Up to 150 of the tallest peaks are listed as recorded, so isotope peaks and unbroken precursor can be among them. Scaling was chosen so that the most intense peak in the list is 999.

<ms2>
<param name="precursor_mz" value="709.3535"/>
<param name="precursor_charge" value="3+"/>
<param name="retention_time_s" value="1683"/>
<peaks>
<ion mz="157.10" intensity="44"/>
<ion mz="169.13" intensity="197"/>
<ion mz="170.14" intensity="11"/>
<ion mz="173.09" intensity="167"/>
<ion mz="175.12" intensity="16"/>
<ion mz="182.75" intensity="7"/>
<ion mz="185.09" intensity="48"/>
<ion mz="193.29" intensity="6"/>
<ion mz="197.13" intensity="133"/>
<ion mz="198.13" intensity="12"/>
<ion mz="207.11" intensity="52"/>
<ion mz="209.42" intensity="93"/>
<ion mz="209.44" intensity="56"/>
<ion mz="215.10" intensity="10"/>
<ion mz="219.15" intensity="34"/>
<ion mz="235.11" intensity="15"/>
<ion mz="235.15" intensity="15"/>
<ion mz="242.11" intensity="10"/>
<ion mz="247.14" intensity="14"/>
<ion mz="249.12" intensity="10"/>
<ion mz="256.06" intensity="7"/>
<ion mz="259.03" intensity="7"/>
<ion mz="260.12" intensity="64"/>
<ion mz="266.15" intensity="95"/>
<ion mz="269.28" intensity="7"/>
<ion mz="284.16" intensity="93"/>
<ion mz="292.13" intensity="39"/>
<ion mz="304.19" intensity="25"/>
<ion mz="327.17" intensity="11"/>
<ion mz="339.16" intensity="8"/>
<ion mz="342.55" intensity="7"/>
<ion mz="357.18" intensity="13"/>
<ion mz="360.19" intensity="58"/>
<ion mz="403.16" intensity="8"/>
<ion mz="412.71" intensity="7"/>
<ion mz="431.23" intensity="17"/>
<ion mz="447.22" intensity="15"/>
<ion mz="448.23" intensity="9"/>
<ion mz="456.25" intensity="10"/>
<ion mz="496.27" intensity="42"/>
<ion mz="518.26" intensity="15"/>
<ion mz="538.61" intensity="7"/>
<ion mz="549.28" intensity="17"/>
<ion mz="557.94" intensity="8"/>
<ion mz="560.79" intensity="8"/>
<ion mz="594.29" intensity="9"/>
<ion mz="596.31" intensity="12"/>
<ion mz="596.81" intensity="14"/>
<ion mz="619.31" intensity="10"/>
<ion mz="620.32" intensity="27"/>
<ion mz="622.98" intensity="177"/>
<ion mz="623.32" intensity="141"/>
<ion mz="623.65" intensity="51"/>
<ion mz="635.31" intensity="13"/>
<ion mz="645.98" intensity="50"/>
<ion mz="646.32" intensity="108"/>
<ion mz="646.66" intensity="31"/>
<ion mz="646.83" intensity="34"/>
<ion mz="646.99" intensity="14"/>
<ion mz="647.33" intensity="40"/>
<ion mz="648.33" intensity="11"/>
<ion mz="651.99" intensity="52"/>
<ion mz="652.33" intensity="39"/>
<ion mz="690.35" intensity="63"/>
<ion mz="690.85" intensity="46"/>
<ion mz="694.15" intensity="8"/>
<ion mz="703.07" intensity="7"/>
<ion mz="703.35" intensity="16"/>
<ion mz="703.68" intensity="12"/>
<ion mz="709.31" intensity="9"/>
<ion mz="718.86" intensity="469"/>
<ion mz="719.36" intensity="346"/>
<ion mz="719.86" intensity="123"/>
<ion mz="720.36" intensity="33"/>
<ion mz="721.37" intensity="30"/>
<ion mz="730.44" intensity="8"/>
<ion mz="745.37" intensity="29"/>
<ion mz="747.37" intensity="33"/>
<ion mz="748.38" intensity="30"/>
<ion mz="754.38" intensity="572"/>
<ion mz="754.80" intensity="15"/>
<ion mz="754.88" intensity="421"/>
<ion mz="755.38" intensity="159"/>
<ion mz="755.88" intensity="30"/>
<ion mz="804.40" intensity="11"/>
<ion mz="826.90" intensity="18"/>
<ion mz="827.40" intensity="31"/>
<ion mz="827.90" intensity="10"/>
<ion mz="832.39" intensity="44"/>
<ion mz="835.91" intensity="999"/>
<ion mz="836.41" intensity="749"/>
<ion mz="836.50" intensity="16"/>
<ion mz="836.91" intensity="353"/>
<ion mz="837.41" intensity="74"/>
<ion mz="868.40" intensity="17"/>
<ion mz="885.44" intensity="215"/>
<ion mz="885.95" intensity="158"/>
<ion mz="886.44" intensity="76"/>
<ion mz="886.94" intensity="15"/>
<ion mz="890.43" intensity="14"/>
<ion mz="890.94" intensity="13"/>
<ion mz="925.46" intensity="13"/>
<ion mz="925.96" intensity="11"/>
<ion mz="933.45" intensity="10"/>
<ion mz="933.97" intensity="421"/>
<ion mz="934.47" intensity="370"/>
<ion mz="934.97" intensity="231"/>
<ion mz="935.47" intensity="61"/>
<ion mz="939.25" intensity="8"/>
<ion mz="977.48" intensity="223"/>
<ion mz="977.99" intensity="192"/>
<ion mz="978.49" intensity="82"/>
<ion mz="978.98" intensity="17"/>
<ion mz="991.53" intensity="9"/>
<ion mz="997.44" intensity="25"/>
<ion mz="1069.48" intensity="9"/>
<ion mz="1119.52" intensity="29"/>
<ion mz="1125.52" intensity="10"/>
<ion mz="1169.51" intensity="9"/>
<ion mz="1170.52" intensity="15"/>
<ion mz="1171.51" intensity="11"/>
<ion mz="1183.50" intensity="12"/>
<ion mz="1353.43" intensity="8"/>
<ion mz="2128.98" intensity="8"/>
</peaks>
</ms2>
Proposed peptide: TASPVYAGSTAESLRGTSAGSR
Est. probability: 0.99
Theoretical neutral mass: 2125.0400 Da | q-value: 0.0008 | From protein: Phycobilisome 32.1 kDa linker polypeptide, phycocyanin-associated, rod 2 (cpcC2, P73204) | Position in protein: 198-219 | Termini: one end was not made by the enzyme
Labelled peaks: 175.12 -> y1, 635.31 -> y7, 991.53 -> y10, 496.27 -> y10²⁺, 560.79 -> y11²⁺, 596.31 -> y12²⁺, 718.86 -> y15²⁺, 754.38 -> y16²⁺, 835.91 -> y17²⁺, 885.44 -> y18²⁺, 933.97 -> y19²⁺, 622.98 -> y19³⁺, 977.48 -> y20²⁺, 651.99 -> y20³⁺, 173.09 -> b2, 260.12 -> b3, 357.18 -> b4, 456.25 -> b5, 619.31 -> b6, 690.35 -> b7, 747.37 -> b8, 745.37 -> y16-H2O²⁺, 826.90 -> y17-H2O²⁺, 827.40 -> y17-NH3²⁺, 925.46 -> y19-NH3²⁺, 242.11 -> b3-H2O, 339.16 -> b4-H2O, 703.35 -> prec-H2O³⁺, 157.10 -> internal-SP-CO, 169.13 -> internal-PV-CO, 185.09 -> internal-SP, 197.13 -> internal-PV, 207.11 -> internal-YA-CO, 235.11 -> internal-YA, 266.15 -> internal-SPV-H2O, 284.16 -> internal-SPV, 292.13 -> internal-YAG, 360.19 -> internal-PVY, 431.23 -> internal-PVYA, 447.22 -> internal-SPVY, 170.14 -> internal-PV-CO M+1, 198.13 -> internal-PV M+1, 448.23 -> internal-SPVY M+1, 596.81 -> y12²⁺ M+1, 623.32 -> y19³⁺ M+1, 623.65 -> y19³⁺ M+2, 652.33 -> y20³⁺ M+1, 703.68 -> prec-H2O³⁺ M+1, 719.36 -> y15²⁺ M+1, 719.86 -> y15²⁺ M+2, 720.36 -> y15²⁺ M+3, 748.38 -> b8 M+1, 754.88 -> y16²⁺ M+1, 755.38 -> y16²⁺ M+2, 755.88 -> y16²⁺ M+3, 827.90 -> y17-NH3²⁺ M+1, 836.41 -> y17²⁺ M+1, 836.91 -> y17²⁺ M+2, 837.41 -> y17²⁺ M+3, 885.95 -> y18²⁺ M+1, 886.44 -> y18²⁺ M+2, 886.94 -> y18²⁺ M+3, 925.96 -> y19-NH3²⁺ M+1, 934.47 -> y19²⁺ M+1, 934.97 -> y19²⁺ M+2, 935.47 -> y19²⁺ M+3, 977.99 -> y20²⁺ M+1, 978.49 -> y20²⁺ M+2, 978.98 -> y20²⁺ M+3

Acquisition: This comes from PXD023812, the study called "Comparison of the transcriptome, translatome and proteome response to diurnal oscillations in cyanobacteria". The analysed material came from Synechocystis sp. PCC 6803 substr. GT-I. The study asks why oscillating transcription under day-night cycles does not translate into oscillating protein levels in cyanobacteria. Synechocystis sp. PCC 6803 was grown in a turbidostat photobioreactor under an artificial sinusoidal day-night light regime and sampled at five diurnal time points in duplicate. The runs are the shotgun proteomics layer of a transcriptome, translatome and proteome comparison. Proteolytic enzyme: trypsin. Fragmentation by HCD; spectra measured on Q Exactive HF.